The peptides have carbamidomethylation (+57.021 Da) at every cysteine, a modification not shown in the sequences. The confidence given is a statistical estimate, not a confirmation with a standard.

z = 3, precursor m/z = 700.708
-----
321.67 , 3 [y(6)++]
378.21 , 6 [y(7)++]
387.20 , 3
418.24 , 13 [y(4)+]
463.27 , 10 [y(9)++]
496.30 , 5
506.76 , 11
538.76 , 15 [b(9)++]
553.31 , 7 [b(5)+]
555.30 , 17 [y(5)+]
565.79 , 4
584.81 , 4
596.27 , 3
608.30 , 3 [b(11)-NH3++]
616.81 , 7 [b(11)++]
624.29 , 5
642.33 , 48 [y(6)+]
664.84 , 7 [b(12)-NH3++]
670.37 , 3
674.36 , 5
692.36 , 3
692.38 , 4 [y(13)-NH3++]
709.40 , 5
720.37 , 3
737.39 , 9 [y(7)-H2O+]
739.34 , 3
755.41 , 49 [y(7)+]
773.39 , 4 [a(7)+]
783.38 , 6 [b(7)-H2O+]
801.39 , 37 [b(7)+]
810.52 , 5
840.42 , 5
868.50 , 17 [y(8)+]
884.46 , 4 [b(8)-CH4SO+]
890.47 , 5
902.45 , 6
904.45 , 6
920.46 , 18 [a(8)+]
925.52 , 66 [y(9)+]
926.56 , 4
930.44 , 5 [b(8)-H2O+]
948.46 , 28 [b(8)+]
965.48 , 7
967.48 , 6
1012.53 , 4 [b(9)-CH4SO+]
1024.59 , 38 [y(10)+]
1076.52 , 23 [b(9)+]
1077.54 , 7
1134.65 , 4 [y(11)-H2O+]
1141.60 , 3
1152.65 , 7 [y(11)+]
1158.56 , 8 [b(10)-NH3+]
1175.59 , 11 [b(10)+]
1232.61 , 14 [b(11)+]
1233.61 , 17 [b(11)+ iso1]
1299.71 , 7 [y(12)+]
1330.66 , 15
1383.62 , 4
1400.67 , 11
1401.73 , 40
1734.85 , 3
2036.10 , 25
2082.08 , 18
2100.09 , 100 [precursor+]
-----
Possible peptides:
1) RPLEGM(+15.99)TFQVGILSHSGVR [99%]
Modifications: oxidation on M6
Elemental formula: C91H150N28O27S
Calculated mass: 2099.0946 Da
Share of listed intensity explained: 73%
Backbone bonds with an ion: 10 of 18
Observed mass: 2099.102 Da

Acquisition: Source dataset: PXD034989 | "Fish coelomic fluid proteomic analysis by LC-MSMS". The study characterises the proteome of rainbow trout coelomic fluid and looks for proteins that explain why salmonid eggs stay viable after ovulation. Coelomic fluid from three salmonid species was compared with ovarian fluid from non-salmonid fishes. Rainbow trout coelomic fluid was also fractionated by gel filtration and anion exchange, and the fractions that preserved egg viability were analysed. The protein sample was treated with trypsin for digestion. Mass spectrometer: timsTOF Pro.